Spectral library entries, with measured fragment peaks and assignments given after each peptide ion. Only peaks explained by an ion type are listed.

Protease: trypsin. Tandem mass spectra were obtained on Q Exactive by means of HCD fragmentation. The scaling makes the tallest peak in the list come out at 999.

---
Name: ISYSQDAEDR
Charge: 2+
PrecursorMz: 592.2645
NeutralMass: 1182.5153
Mz: [101.071, 136.076, 173.129, 175.119, 183.112, 201.124, 216.099, 223.108, 251.103, 290.146, 346.176, 358.153, 367.160, 402.164, 419.190, 483.201, 490.226, 492.208, 605.253, 716.283, 733.311, 802.330, 803.321, 820.344, 983.407, 1052.431, 1053.409, 1070.440]
i: [44, 999, 318, 218, 51, 272, 33, 246, 156, 134, 108, 61, 39, 53, 66, 38, 286, 53, 389, 86, 333, 46, 56, 971, 691, 103, 51, 800]
ion: ["Q immonium", "Y immonium", "a2", "y1", "b2-18", "b2", "int. SQ", "int. SY-28", "int. SY", "y2", "b3-18", "y6-18(2+)", "y6(2+)", "y3-17", "y3", "y8-18(2+)", "y4", "y8(2+)", "y5", "y6-17", "y6", "y7-18", "y7-17", "y7", "y8", "y9-18", "y9-17", "y9"]
Assignment confidence: 99%

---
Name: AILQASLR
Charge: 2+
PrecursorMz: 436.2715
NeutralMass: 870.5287
Mz: [101.071, 157.134, 175.119, 185.129, 375.236, 446.273, 557.304, 574.332, 687.416]
i: [127, 939, 543, 494, 125, 721, 135, 567, 999]
ion: ["Q immonium", "a2", "y1", "b2", "y3", "y4", "y5-17", "y5", "y6"]
Assignment confidence: 95%

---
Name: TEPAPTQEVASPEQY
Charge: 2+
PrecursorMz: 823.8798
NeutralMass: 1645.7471
Mz: [101.071, 136.076, 169.098, 182.082, 185.093, 199.109, 203.103, 227.103, 231.098, 292.130, 293.113, 310.140, 314.136, 327.169, 355.162, 442.194, 518.224, 519.210, 536.236, 555.276, 623.268, 624.299, 626.318, 854.396, 953.464, 1024.506, 1093.522, 1111.539]
i: [204, 148, 195, 176, 117, 176, 167, 577, 358, 569, 396, 461, 108, 167, 839, 192, 114, 257, 999, 256, 460, 296, 156, 125, 186, 108, 148, 226]
ion: ["Q immonium", "Y immonium", "int. PA", "y1", "int. SP", "int. PT", "a2", "int. EP", "b2", "y2-18", "y2-17", "y2", "int. SPE", "int. PTQ", "int. PEQ", "int. SPEQ", "y4-18", "y4-17", "y4", "int. PTQEV", "y5", "int. PAPTQE", "int. PTQEVA", "b8", "b9", "b10", "b11-18", "b11"]
Assignment confidence: 99%